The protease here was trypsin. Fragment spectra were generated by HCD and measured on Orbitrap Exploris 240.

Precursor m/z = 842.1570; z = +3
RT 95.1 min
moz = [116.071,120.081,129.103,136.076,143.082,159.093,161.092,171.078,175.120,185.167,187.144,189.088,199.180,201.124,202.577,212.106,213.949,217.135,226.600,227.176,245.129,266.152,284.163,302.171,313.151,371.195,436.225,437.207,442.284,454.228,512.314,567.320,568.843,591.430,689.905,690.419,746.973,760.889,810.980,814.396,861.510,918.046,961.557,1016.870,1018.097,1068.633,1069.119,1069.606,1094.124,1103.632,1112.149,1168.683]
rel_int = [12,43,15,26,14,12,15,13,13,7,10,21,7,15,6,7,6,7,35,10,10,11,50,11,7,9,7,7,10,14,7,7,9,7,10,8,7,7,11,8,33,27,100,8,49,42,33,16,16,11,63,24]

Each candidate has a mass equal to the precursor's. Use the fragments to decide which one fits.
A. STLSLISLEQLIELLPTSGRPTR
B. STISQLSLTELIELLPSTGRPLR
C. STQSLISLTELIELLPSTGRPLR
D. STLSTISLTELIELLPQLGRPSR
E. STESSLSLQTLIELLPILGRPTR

(D)

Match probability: 99%
Ion assignments:
m/z 175.12: y1
m/z 512.31: y9^2
m/z 568.84: y10^2
m/z 689.91: y12^2
m/z 810.98: y14^2
m/z 861.51: y15^2
m/z 918.05: y16^2
m/z 961.56: y17^2
m/z 1018.10: y18^2
m/z 1068.63: y19^2
m/z 1112.15: y20^2
m/z 1168.68: y21^2
m/z 189.09: b2
m/z 302.17: b3
m/z 245.13: y2-NH3
m/z 1103.63: y20-NH3^2
m/z 171.08: b2-H2O
m/z 284.16: b3-H2O
m/z 371.20: b4-H2O
m/z 161.09: a2
m/z 199.18: int. LI-CO
m/z 201.12: int. LS
m/z 227.18: int. LI